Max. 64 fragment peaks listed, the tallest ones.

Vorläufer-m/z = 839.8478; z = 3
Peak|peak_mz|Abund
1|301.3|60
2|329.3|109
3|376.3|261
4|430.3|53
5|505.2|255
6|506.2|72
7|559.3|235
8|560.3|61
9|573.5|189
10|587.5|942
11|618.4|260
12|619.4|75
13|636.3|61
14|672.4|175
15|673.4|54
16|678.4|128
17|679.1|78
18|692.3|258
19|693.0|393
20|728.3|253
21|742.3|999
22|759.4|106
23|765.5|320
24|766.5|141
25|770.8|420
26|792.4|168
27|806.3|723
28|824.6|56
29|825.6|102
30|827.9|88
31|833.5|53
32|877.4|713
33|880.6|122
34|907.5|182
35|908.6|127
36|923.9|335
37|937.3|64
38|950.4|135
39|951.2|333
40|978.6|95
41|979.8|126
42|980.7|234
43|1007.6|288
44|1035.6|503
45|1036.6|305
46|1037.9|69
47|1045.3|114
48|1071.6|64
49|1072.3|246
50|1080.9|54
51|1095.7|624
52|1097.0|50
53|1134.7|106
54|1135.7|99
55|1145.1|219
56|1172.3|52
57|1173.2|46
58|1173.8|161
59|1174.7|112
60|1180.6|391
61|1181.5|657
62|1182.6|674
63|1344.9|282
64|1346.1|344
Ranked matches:
* (tmt)-VTEISGK(tmt)PLVGAAAFIEK(tmt), probability 99%
Modified residues: a TMT 6/10/11-plex tag on the N-terminus, a TMT 6/10/11-plex tag on K7 and a TMT 6/10/11-plex tag on K18
Molecular formula: C108[13C]12H200N23[15N]3O31
Matched intensity: 60%
Bond coverage: 14 of 17
Organism: Paratrimastix pyriformis
Order taken from the database: G6-K7, P8-L9
Peak assignments:
m/z 742.3: b10 2+
m/z 587.5: b7 2+
m/z 806.3: b12 2+
m/z 877.4: b14 2+
m/z 1035.6: y8
m/z 770.8: b11 2+
m/z 923.9: y14 2+
m/z 765.5: y4
m/z 1036.6: y8 13C
m/z 1007.6: b16 2+
m/z 1344.9: y11
m/z 376.3: y1
m/z 618.4: y3
m/z 692.3: b9 2+
m/z 505.2: y2
m/z 559.3: b3
m/z 907.5: y6
m/z 672.4: b4
m/z 1173.8: b7
m/z 766.5: y4 13C
m/z 950.4: b15 2+
m/z 908.6: y6 13C
m/z 1174.7: b7 13C
m/z 329.3: b1
m/z 759.4: b5
m/z 1134.7: y9
m/z 978.6: y7
m/z 619.4: y3 13C
m/z 506.2: y2 13C
m/z 1071.6: b17 2+
m/z 560.3: b3 13C
m/z 301.3: a1
m/z 673.4: b4 13C
m/z 430.3: b2

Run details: Sample: Paratrimastix pyriformis. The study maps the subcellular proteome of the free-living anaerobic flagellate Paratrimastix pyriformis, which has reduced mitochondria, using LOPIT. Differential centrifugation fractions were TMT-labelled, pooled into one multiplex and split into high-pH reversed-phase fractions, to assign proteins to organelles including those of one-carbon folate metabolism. Proteolysis: trypsin. Instrument: Orbitrap Fusion; fragmentation: CID. Fragments were measured at unit resolution, so match them within 0.5 m/z.